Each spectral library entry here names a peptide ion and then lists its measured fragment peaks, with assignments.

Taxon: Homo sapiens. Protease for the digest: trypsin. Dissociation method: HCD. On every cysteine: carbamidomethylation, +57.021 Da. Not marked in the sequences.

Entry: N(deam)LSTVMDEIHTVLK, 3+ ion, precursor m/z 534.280
(116.071 3), (129.102 5) [y1-18], (130.086 5) [y1-17], (133.086 1), (143.081 3), (147.112 8) [y1], (155.118 9), (161.092 5) [internal ST-28],
(171.076 6) [internal ST-18], (173.128 15), (183.113 3), (184.096 4), (189.087 8) [internal ST], (201.123 100) [a2], (203.120 5) [internal VM-28], (224.139 2),
(225.123 1), (229.118 17) [b2], (231.117 1) [internal VM], (239.114 1) [internal HT], (247.075 3) [internal MD], (252.133 3), (260.196 7) [y2], (270.144 19),
(288.156 4) [a3], (298.139 3) [b3-18], (316.149 3) [b3], (338.179 1) [internal HTV], (355.731 2) [y6^2], (359.265 3) [y3], (376.117 4) [internal MDE], (381.176 3),
(399.187 2) [b4-18], (451.264 1) [internal IHTV], (460.311 7) [y4], (477.763 4) [y8^2], (537.311 4), (543.285 13) [y9^2], (579.365 2) [y5-18], (592.821 6) [y10^2],
(597.370 11) [y5], (626.260 1), (643.843 1), (651.340 3), (669.346 3), (677.321 3), (678.341 1) [y12-17^2], (686.858 6) [y12^2],
(687.362 7) [y12^2+i], (695.334 2), (710.453 5) [y6], (727.307 2), (750.408 1), (808.372 3), (821.483 1) [y7-18], (826.376 4),
(839.495 6) [y7], (939.457 3), (954.523 19) [y8], (1085.565 20) [y9], (1088.551 1), (1184.643 4), (1185.625 3)
Conf.: near certain

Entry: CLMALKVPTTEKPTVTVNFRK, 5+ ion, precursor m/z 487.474
(104.053 46) [Imm-M], (120.081 26) [Imm-F], (129.102 100) [y1-18], (133.043 14) [a1], (136.076 11), (137.116 25), (171.113 18), (171.149 67),
(187.090 39), (197.128 10), (199.108 13), (199.144 49), (199.180 16), (219.149 10), (229.100 12), (235.093 39),
(246.127 81) [a2], (263.089 11), (274.122 23) [b2], (312.228 11), (367.238 10), (382.724 12) [y6^2], (402.246 13), (405.162 20) [b3],
(405.229 16), (405.480 20), (427.303 20), (476.199 19) [b4], (482.622 21), (498.780 14), (501.315 33), (507.815 18),
(508.314 22), (531.309 38) [y9^2], (539.970 42) [y14^3], (541.061 12), (541.322 12), (543.333 12), (555.320 11), (564.325 50) [y4],
(578.352 13), (589.282 11) [b5], (598.797 75), (601.808 67), (611.863 11), (626.343 15), (649.232 12), (663.394 22) [y5],
(664.310 31), (664.382 35), (664.818 47), (665.297 20), (667.326 57), (675.428 14), (681.400 15), (685.384 13),
(710.403 14) [y12^2], (760.924 15) [y13^2], (764.441 27) [y6], (777.461 100), (788.487 14), (809.452 12) [y14^2], (809.954 15) [y14^2+i], (1061.606 17) [y9]
Conf.: near certain